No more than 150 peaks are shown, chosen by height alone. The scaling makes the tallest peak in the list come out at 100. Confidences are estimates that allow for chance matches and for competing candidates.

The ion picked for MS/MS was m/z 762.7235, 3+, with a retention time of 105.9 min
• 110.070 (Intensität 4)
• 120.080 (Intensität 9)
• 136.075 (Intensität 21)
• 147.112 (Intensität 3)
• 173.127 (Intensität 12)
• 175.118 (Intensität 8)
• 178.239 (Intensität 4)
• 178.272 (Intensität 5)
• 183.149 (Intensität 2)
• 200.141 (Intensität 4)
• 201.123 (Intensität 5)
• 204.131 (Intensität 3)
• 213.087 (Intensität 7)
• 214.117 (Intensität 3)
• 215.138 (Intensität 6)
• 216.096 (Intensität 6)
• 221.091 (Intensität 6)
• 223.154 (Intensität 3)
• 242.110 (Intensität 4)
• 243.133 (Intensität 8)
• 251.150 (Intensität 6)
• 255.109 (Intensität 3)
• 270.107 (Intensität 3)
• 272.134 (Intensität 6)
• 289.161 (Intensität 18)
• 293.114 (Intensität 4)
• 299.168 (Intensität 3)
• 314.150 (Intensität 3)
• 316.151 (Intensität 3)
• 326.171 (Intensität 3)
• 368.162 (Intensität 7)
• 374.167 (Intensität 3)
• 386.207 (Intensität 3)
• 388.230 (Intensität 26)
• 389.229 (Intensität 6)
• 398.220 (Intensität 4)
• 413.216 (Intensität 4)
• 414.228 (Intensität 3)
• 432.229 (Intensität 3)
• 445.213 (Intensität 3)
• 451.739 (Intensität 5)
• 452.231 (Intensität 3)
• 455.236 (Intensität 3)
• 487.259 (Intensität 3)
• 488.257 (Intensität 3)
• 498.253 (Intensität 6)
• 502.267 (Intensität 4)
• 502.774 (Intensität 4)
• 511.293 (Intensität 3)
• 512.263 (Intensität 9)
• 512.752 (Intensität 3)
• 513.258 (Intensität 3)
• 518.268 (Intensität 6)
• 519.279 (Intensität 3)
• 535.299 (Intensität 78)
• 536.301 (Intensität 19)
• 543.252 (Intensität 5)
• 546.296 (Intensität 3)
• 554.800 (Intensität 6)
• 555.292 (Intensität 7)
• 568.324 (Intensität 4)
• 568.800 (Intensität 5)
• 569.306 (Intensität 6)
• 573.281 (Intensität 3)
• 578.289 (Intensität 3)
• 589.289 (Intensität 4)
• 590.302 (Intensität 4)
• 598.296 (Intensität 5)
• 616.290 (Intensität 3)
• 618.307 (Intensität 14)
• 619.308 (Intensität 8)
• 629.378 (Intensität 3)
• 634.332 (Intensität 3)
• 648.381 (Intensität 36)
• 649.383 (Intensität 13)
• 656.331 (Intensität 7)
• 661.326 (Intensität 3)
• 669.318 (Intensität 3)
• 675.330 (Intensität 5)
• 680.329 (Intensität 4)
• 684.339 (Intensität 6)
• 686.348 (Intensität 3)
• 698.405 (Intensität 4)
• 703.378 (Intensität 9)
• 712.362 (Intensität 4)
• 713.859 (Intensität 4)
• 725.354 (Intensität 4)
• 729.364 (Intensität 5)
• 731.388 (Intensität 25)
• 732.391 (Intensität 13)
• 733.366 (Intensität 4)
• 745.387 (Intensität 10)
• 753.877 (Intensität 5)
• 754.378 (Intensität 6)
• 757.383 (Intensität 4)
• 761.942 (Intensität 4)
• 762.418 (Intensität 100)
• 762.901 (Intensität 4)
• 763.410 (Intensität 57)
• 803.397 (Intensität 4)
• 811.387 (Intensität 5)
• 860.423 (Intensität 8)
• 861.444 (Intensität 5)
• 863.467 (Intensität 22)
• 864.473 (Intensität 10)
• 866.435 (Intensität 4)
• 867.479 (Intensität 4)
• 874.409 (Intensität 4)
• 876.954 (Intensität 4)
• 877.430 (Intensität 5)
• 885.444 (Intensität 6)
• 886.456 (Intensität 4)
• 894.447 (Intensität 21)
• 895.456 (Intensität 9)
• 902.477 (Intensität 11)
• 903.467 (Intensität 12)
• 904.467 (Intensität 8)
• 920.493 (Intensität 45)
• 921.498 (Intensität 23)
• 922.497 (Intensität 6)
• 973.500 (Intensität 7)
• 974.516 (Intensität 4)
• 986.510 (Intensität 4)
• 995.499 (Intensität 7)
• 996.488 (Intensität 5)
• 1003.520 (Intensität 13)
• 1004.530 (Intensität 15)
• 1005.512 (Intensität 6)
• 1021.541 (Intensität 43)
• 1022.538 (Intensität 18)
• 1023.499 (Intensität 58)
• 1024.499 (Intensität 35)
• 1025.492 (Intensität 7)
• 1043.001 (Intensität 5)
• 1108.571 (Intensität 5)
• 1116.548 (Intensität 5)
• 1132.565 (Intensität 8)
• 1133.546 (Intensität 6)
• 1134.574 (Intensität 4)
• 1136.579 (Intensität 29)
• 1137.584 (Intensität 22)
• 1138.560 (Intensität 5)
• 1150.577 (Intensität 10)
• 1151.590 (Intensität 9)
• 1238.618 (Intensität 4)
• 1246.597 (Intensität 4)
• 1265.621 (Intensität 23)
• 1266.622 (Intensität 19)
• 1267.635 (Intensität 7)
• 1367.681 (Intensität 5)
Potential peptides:
1. YGFIHLYELETGTNLFVNR | 0.99
Formula: C107H156N26O30
Error: +0.3 ppm
Explained intensity: 63%
Cleavages seen: 16 of 18
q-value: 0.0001
Neutral mass: 2285.149 Da
Residues whose order the peaks leave open: Y1-G2, T13-N14
Assignments:
175.118 → y1 +R
289.161 → y2 +N
388.230 → y3 +V
535.299 → y4 +F
648.381 → y5 +L
863.467 → y7 +TN
920.493 → y8 +G
1021.541 → y9 +T
1150.577 → y10 +E
903.467 → y15^2
221.091 → b2 +YG
368.162 → b3 +F
618.307 → b5 +IH
731.388 → b6 +L
894.447 → b7 +Y
1023.499 → b8 +E
1136.579 → b9 +L
568.800 → b9^2
1265.621 → b10 +E
712.362 → b12^2 +TG
272.134 → y2-17
518.268 → y4-17
745.387 → y6-17
902.477 → y8-18
451.739 → y8-18^2
452.231 → y8-17^2
1003.520 → y9-18
1004.530 → y9-17
502.267 → y9-18^2
1132.565 → y10-18
1133.546 → y10-17
753.877 → b13-18^2
811.387 → b14-17^2
995.499 → a8
214.117 → internal-VN
215.138 → internal-EL-28
216.096 → internal-TN
223.154 → internal-IH-28
243.133 → internal-EL
251.150 → internal-IH
293.114 → internal-YE
374.167 → internal-TGTN
398.220 → internal-FIH
519.279 → internal-LYEL
543.252 → internal-HLYE
110.070 → H immonium
120.080 → F immonium
136.075 → Y immonium
536.301 → y4 isotope
569.306 → b9^2 isotope
619.308 → b5 isotope
649.383 → y5 isotope
732.391 → b6 isotope
754.378 → b13-18^2 isotope
864.473 → y7 isotope
895.456 → b7 isotope
921.498 → y8 isotope
922.497 → y8 2nd isotope
1022.538 → y9 isotope
1024.499 → b8 isotope
1137.584 → b9 isotope
1151.590 → y10 isotope
1266.622 → b10 isotope
1267.635 → b10 2nd isotope

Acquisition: The sample: organism: Saccharomyces cerevisiae. The sample was digested using trypsin. Method used for fragmentation: HCD.